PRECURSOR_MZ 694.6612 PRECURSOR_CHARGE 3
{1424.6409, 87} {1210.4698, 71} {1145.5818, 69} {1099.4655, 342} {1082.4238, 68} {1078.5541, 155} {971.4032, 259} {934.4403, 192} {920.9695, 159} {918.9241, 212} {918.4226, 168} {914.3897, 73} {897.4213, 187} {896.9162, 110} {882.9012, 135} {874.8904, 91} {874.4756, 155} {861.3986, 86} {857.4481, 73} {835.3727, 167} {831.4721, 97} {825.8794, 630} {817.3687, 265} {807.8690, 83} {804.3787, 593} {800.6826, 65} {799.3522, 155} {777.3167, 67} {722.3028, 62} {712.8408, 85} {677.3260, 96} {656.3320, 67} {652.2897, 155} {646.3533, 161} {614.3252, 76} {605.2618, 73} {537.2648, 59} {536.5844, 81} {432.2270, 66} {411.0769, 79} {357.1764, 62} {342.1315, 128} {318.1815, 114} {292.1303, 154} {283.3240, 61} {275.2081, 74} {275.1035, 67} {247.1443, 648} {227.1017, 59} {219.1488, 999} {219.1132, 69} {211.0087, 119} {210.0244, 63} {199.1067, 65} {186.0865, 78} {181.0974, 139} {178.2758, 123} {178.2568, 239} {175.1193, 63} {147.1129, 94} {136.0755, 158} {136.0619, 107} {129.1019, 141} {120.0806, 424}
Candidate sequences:
* VFANPEDC[+57.0215]AGFGK[+43.0058]GENAKK	0.85
* none of these	0.15
Mods: carbamidomethylation on C8 and carbamylation on K13 | Theoretical neutral mass: 2080.9636 Da | Matched intensity: 49% | Backbone bonds with an ion: 9 of 18 | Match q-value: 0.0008 | Protein match: Microsomal glutathione S-transferase 1 (Mgst1, Q91VS7) | Taxon: Mus musculus | Neutral mass: 2080.962 Da
Matched peaks:
219.1488  a2
247.1443  b2
825.8794  y15++
120.0806  Imm-F
817.3687  y15-NH3++
918.9241  y17++ isotope
918.4226  y17++
646.3533  y6
874.4756  y8
1078.5541  y10
129.1019  y1-H2O
882.9012  y16++
342.1315  PED internal
318.1815  b3
147.1129  y1
712.8408  y13++
186.0865  AN internal
275.2081  y2
857.4481  y8-NH3
219.1132  FA internal
432.2270  b4
199.1067  PE-CO internal
227.1017  PE internal

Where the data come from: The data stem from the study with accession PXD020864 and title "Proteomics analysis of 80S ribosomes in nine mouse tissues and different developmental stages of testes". Taxonomy: Mus musculus. Sample conditions: material: liver; time: adult; extract: 80S ribosome (monosome) proteins. enzyme=trypsin. Fragmentation by HCD; spectra measured on Orbitrap Fusion Lumos.